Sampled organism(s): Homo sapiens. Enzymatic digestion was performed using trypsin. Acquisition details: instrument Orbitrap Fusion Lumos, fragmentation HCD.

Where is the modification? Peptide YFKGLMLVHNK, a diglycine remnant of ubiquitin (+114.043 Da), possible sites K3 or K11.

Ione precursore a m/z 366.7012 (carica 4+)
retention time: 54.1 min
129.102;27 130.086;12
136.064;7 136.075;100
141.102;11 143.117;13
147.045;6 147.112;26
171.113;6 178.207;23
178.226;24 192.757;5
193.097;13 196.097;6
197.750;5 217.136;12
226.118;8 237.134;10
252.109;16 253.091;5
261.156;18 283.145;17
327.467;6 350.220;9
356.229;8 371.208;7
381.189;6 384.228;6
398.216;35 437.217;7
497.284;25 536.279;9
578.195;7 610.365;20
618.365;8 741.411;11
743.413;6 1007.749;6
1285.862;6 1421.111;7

For y1+ at 147.112, y3+ at 398.216 and y4+ at 497.284, K3 gives a match and placement on K11 gives none. Result: site K3, YFK[+114.0429]GLMLVHNK.

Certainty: high, 99%
Fragment annotation:
y1-H2O+ 129.102
y1-NH3+ 130.086
immonium Y 136.075
int. GL-CO 143.117
y1+ 147.112
int. GL 171.113
int. VH 237.134
int. HN 252.109
y2+ 261.156
a2+ 283.145
int. LVH 350.220
y6++ 371.208
y3-NH3+ 381.189
y3+ 398.216
y4+ 497.284
y5+ 610.365
y6+ 741.411